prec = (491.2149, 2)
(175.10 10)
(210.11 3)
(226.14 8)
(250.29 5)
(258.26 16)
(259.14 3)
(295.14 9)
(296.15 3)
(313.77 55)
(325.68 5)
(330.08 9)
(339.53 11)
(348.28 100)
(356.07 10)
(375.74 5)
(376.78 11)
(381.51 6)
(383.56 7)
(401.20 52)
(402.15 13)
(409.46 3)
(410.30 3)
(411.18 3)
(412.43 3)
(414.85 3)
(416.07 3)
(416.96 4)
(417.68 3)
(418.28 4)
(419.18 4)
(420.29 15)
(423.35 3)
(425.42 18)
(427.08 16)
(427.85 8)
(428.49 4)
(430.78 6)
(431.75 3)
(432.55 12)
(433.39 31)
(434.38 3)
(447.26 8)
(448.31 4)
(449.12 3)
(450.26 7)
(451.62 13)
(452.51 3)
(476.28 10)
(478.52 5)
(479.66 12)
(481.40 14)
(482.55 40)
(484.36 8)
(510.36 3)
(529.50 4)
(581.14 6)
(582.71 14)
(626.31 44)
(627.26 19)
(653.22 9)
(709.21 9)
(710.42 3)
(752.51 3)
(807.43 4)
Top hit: MGS[+79.9663]PKPER (99%)
Modifications: phosphorylation on S3 | Chemical formula: C37H65N12O15PS | Calculated monoisotopic mass: 980.4151 Da | Mass error: +0.2 ppm | Share of listed intensity explained: 53% | Source protein: Zinc finger CCCH domain-containing protein 18 (Zc3h18, Q0P678) | Location: 861-868 | Organism: Mus musculus
Fragment ions: 175.10 [y1]; 258.26 [b3-H3PO4]; 313.77 [y5(2+)]; 348.28 [y6-H3PO4(2+)]; 356.07 [b3]; 376.78 [y7-H3PO4(2+)]; 401.20 [y3]; 402.15 [y3 M+1]; 482.55 [precursor-H2O(2+)]; 581.14 [b5]; 626.31 [y5]; 627.26 [y5 M+1]; 709.21 [b7-H3PO4]; 752.51 [y7-H3PO4]; 807.43 [b7]

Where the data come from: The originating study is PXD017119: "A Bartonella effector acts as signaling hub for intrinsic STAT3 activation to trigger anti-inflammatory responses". Organism(s): Mus musculus. Sample details: strain: JAWS II; extract: TiO2 phosphopeptide enrichment. Acquisition instrument: LTQ Orbitrap Elite. The fragment scans are low resolution (about ±0.5 m/z).